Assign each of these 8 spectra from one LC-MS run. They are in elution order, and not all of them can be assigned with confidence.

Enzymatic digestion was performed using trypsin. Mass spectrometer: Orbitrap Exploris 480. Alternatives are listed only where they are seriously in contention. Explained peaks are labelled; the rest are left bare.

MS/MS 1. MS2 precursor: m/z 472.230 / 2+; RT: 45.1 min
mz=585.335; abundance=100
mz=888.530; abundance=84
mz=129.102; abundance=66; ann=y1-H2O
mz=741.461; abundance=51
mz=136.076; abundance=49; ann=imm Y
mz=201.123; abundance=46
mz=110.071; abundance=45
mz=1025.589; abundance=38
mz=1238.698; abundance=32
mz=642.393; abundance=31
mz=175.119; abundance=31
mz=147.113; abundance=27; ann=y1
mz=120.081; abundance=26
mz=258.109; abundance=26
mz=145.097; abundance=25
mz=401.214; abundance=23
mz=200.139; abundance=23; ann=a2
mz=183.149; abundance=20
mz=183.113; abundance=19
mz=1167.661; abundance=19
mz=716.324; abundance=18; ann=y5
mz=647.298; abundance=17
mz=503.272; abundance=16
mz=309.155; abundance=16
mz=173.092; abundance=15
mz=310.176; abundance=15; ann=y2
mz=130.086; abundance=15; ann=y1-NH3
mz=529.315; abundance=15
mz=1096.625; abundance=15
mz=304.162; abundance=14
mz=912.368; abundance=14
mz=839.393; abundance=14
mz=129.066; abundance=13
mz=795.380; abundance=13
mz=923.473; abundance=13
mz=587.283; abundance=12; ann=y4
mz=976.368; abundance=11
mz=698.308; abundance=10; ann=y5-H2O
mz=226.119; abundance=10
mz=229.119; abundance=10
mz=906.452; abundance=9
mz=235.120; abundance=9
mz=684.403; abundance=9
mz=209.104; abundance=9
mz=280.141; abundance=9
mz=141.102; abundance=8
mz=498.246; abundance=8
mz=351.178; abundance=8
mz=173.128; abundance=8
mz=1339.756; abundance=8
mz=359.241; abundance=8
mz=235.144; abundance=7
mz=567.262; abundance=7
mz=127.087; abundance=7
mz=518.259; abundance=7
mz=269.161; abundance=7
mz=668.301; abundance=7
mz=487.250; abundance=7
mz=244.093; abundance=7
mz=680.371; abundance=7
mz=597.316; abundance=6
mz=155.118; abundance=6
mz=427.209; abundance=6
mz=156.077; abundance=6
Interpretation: NLENYYK (prob. 75%)

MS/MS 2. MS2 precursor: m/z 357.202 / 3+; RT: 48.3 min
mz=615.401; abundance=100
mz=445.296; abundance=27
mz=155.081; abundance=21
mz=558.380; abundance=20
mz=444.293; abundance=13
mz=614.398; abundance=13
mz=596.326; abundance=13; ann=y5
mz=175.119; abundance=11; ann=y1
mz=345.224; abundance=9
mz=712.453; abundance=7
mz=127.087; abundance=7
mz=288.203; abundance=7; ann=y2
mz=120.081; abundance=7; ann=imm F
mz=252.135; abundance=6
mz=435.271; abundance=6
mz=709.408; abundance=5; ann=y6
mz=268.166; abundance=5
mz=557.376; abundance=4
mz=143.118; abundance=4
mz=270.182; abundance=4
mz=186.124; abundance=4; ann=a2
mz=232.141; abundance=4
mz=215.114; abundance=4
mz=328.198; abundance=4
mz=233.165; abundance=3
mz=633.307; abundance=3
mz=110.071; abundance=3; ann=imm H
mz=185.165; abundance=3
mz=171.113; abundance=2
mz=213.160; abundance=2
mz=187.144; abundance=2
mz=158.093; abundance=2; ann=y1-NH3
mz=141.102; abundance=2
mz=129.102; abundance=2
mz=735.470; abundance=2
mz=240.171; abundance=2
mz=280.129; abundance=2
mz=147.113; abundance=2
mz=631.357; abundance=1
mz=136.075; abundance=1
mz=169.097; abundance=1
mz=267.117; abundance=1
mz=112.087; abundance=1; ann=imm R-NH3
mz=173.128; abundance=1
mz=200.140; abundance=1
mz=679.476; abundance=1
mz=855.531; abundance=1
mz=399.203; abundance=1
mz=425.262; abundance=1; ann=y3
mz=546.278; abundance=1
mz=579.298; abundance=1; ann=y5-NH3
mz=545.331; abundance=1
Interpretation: NVFIGNHLR (prob. 90%)
Modifications: none; Share of listed intensity explained: 16%; Cleavages seen: 5 of 8; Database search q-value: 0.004

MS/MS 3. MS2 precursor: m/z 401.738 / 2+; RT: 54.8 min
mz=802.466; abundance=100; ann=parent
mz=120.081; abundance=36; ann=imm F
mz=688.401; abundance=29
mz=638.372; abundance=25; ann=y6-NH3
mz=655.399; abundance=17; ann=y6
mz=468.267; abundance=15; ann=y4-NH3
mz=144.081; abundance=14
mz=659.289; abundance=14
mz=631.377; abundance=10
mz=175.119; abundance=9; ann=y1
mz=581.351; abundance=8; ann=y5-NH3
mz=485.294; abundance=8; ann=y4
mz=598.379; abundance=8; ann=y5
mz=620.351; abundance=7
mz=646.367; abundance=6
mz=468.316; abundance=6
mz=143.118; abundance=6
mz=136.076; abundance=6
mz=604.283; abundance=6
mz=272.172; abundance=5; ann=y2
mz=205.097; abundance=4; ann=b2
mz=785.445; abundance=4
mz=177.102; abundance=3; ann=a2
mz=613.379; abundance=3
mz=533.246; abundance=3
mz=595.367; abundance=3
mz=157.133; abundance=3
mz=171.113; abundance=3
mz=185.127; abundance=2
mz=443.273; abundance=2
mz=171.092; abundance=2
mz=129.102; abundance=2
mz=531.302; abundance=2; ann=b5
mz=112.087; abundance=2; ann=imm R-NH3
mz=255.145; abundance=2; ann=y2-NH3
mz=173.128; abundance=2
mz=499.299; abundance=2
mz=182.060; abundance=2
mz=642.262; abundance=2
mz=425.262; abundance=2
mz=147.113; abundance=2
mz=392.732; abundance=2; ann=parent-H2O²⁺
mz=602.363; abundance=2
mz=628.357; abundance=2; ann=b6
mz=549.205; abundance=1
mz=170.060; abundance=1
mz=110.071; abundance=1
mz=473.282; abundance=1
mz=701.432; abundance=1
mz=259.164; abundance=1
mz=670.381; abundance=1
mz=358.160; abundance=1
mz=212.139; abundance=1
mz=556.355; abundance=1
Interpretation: FGIGRPR (prob. 98%)
Modifications: none; Share of listed intensity explained: 61%; Cleavages seen: 5 of 6; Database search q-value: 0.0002

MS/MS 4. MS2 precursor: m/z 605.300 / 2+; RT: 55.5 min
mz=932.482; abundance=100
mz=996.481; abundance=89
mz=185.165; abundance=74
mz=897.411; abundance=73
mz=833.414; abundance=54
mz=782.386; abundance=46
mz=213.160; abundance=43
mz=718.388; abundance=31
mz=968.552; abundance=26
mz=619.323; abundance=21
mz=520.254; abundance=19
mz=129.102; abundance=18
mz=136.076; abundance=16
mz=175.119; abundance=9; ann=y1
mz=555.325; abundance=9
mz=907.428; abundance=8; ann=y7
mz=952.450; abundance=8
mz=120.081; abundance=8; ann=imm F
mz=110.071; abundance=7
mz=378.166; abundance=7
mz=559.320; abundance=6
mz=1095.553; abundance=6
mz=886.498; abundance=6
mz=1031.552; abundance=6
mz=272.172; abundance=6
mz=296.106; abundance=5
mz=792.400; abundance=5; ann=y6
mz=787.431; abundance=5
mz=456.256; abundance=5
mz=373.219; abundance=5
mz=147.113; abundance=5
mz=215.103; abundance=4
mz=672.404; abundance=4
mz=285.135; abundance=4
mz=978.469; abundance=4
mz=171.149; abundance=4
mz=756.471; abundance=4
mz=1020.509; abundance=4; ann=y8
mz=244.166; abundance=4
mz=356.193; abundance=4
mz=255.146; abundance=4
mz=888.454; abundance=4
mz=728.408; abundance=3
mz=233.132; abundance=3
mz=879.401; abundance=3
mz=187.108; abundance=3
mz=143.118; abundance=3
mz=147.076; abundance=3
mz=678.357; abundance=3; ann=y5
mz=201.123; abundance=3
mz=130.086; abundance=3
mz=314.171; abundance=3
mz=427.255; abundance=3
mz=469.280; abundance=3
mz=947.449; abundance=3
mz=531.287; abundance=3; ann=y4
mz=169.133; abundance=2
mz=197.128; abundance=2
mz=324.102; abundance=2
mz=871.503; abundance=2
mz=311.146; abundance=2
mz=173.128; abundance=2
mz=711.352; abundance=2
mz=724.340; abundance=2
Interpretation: TSLDNFENIR via the M+1 peak (prob. 80%)

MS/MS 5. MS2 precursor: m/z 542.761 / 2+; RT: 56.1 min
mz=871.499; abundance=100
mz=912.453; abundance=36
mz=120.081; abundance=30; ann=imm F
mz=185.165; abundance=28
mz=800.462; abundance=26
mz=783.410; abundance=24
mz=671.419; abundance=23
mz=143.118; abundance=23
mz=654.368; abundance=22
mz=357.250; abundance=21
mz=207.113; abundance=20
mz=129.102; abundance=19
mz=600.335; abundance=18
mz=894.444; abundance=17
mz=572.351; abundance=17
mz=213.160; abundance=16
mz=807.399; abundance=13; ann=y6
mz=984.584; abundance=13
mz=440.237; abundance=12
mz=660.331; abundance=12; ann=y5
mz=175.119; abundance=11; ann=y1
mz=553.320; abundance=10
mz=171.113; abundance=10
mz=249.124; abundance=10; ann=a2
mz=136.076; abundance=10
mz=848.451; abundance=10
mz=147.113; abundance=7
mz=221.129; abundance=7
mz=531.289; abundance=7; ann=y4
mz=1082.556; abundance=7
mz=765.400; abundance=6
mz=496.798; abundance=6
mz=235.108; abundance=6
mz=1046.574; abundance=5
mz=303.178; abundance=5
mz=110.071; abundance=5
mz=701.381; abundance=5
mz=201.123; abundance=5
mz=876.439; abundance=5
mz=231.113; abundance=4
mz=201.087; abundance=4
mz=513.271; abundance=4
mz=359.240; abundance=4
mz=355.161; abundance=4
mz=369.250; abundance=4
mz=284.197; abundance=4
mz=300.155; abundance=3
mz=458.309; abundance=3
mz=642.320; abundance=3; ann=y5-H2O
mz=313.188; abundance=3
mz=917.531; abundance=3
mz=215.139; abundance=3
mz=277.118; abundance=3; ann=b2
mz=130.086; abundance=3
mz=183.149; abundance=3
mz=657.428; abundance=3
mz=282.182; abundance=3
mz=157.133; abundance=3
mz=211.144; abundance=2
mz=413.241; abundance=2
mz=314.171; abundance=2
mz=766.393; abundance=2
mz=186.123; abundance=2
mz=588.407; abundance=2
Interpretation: EFFEENLR via the M+1 peak (prob. 75%)

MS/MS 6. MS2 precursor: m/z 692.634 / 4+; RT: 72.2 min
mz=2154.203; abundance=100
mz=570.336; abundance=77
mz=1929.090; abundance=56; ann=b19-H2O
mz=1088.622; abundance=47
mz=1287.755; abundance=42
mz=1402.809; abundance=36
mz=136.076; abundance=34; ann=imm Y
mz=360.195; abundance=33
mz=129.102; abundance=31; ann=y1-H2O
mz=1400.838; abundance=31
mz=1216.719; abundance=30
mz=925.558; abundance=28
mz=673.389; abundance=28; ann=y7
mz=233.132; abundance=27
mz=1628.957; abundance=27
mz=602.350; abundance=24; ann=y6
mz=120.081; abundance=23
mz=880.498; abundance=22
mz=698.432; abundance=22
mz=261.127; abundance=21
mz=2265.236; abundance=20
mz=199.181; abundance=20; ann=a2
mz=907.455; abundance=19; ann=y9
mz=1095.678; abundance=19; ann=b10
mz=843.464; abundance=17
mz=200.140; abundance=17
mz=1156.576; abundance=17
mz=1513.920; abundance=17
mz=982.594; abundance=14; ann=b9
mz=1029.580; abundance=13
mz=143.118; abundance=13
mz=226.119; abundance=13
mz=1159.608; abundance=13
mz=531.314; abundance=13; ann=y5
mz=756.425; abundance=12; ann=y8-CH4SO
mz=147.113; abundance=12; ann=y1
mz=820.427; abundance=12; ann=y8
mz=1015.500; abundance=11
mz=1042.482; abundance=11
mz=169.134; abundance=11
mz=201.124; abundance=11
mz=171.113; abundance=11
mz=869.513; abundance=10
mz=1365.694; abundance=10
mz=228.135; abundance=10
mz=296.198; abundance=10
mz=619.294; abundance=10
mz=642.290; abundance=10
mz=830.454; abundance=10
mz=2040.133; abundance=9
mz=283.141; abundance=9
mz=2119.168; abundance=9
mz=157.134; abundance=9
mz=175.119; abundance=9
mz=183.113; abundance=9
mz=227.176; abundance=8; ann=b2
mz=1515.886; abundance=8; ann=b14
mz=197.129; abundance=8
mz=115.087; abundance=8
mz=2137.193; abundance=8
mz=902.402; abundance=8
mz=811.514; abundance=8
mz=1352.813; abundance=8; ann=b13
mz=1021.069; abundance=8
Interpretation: LIDKDKVVAIIGSYGSSLSM(+15.99)AAGDIVK via the M+1 peak (prob. 90%)
Modifications: oxidation on M20; Share of listed intensity explained: 25%; Cleavages seen: 11 of 26; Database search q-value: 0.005

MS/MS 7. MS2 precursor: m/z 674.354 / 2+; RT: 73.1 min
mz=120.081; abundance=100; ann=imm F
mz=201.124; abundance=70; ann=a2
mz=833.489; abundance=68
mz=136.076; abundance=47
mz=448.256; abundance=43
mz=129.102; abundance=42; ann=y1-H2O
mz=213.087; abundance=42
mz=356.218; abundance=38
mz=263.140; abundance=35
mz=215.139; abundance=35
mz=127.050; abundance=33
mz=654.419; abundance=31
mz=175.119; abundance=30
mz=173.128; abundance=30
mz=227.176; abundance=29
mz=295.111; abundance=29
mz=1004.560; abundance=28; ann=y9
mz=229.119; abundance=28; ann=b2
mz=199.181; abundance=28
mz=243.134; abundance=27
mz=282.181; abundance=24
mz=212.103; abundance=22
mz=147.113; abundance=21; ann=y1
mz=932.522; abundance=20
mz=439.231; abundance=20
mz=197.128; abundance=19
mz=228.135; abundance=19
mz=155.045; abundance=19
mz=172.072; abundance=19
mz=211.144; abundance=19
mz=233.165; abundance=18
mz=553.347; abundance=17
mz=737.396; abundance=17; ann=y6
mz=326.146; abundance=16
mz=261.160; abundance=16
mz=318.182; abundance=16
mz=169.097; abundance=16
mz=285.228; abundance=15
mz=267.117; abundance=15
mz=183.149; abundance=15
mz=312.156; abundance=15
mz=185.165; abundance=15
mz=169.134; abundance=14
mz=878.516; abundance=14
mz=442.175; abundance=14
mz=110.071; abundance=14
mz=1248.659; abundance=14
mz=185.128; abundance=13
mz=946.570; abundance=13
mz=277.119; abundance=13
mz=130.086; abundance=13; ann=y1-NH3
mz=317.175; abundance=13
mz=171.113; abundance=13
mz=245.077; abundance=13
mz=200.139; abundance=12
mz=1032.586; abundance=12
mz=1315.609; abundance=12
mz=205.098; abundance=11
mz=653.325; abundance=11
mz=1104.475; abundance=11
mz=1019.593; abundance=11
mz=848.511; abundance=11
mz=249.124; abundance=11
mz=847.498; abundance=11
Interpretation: DIDPAVFWSAVK (prob. 40%)

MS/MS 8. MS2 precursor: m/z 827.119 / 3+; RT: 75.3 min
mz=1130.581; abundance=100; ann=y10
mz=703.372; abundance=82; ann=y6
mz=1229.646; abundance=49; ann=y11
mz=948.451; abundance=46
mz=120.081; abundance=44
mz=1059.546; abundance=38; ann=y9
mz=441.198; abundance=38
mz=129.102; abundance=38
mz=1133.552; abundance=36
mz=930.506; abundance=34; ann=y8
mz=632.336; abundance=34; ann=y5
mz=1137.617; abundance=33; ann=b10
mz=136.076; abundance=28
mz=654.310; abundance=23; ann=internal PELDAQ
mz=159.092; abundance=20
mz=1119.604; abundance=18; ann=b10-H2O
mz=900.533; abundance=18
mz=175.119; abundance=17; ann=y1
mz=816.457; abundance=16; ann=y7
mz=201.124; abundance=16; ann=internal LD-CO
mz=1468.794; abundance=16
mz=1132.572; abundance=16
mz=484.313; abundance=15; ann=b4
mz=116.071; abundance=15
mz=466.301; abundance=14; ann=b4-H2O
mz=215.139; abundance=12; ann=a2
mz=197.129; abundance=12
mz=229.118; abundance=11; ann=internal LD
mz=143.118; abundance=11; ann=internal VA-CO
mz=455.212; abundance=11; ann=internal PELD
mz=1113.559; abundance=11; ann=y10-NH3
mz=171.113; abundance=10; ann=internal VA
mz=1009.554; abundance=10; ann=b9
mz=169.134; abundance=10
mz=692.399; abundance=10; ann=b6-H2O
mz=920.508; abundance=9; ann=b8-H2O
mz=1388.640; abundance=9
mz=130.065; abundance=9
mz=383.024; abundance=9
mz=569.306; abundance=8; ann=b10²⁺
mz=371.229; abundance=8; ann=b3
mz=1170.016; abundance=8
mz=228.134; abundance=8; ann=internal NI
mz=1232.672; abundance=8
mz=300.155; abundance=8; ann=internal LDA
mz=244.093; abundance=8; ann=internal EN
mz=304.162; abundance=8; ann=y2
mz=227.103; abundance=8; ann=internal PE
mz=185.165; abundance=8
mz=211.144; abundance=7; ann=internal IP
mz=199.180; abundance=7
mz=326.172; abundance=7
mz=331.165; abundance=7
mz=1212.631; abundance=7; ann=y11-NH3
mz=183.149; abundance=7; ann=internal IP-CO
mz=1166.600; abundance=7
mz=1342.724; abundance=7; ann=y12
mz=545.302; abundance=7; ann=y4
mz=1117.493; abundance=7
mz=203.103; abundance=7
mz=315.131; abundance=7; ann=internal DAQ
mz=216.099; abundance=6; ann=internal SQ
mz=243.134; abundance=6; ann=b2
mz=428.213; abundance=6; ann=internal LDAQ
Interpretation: EIKIPELDAQLVAENIASQLER (prob. 99%)
Modifications: none; Share of listed intensity explained: 62%; Cleavages seen: 15 of 21; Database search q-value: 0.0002